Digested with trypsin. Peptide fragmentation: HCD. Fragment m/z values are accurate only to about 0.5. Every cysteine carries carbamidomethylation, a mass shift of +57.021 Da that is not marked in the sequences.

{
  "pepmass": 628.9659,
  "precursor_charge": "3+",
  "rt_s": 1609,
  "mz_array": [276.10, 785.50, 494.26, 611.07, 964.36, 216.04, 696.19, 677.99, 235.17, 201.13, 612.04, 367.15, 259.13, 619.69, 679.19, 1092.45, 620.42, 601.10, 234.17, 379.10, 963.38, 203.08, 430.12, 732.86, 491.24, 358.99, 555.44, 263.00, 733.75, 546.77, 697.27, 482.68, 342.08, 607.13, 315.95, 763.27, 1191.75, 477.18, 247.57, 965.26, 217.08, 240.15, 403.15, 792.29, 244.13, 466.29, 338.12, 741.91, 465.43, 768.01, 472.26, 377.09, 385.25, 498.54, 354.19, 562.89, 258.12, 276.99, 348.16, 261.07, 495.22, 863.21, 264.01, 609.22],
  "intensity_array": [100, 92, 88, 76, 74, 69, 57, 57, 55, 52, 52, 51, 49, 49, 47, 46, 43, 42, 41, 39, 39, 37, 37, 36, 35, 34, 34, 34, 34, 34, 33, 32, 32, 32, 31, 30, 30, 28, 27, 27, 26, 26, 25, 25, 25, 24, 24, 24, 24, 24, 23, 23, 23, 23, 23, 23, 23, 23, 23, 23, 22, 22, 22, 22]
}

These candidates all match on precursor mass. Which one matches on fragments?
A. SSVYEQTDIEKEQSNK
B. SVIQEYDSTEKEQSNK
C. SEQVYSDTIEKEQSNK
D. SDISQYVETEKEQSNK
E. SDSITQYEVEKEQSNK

D
Ion types: b and y; matched: 5 for A, 6 for B, 7 for C, 15 for D and 7 for E.

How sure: 0.99
Fragment matches: 203.08: b2 | 244.13: y2-NH3 | 261.07: y2 | 315.95: b3 | 348.16: y3 | 385.25: b4-H2O | 403.15: b4 | 482.68: y8++ | 546.77: y9++ | 677.99: y11++ | 741.91: y12++ | 785.50: y13++ | 963.38: y8 | 1092.45: y9 | 1191.75: y10